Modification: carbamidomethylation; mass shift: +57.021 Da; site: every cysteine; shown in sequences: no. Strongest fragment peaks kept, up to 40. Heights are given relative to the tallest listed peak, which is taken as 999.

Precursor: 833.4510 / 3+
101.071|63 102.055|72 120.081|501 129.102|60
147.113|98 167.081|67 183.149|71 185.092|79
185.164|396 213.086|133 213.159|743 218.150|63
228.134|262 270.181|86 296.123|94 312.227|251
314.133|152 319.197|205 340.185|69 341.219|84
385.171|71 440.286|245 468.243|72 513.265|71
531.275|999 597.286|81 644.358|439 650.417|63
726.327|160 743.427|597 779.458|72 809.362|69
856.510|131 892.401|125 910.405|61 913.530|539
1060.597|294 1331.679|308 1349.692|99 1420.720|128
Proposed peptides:
1. VLVQPIEQEETTAFGIVLPDTAK (very high, 99%)
Modified residues: none
Formula: C113H184N26O37
Calculated mass: 2497.3316 Da
Matched intensity: 91%
Bond coverage: 14 of 22
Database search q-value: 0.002
Observed mass: 2497.331 Da
Residues the ladder does not order: V1-L2, P5-I6, Q8-A13, P19-D20
Annotated peaks:
531.275 y5
213.159 b2
743.427 y7
913.530 y9
120.081 imm(F)
644.358 y6
185.164 a2
1060.597 y10
228.134 internal VQ
312.227 b3
440.286 b4
319.197 y3
726.327 internal PIEQEE
314.133 internal PDT
213.086 internal PD
856.510 y8
1420.720 b13-H2O
1349.692 b12-H2O
147.113 y1
296.123 internal PDT-H2O
270.181 internal GIV
341.219 internal LVQ
597.286 internal PIEQE
185.092 internal PD-CO
779.458 b7
468.243 internal QPIE
102.055 imm(E)
513.265 y5-H2O
385.171 internal PDTA
340.185 internal PIE
101.071 imm(Q)
650.417 b6
218.150 y2
129.102 y1-H2O

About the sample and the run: Cleavage enzyme: trypsin. Measurements were performed with Q Exactive as the instrument. Where isotope peaks gave a fragment's charge, it was converted to its singly charged m/z.